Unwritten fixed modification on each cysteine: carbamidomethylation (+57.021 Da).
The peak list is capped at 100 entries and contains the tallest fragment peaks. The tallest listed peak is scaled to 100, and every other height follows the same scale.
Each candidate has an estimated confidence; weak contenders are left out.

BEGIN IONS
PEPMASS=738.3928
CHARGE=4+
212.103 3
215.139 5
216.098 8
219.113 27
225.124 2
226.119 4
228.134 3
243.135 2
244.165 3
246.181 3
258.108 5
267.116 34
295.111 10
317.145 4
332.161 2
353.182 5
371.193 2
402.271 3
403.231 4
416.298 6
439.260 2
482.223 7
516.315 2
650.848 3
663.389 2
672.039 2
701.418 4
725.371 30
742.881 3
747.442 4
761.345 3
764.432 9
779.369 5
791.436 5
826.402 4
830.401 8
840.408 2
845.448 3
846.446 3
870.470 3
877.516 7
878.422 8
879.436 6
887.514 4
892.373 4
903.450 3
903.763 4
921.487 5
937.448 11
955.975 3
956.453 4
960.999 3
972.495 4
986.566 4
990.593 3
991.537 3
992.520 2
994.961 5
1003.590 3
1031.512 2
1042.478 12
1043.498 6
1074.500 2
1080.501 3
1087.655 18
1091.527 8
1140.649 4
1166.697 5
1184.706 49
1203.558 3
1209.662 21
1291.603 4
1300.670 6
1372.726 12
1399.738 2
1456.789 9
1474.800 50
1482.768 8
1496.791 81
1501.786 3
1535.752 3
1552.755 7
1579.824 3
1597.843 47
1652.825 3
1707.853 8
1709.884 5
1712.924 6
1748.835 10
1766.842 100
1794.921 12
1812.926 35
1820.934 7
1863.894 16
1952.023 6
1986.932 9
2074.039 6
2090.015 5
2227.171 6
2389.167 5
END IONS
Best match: RPVWADPDTRQETVDPPLLFNKLDK (strong)
Mods: none
Formula: C133H208N36O40
Precursor mass error: +2.5 ppm
Explained intensity: 30%
Taxon: Nematostella vectensis
Precursor neutral mass: 2949.542 Da
Stretches of unproven order: R1-D6, P7-D8, T9-T13, F20-K25
Annotated peaks: 439.260 (y7++), 672.039 (y17+++), 725.371 (b6+), 764.432 (y6+), 826.402 (b14++), 870.470 (y15-NH3++), 877.516 (y7+), 937.448 (b8+), 990.593 (y8+), 1087.655 (y9+), 1166.697 (y10-H2O+), 1184.706 (y10+), 1552.755 (b13+), 1748.835 (b15-H2O+), 1766.842 (b15+), 1863.894 (b16+), 2074.039 (b18+)

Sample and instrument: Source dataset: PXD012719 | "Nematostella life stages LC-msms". The specimen is from Nematostella vectensis. Protease used: trypsin. These spectra were measured on Q Exactive. Processing: isotope clusters collapsed and converted to charge 1; other peaks left as measured.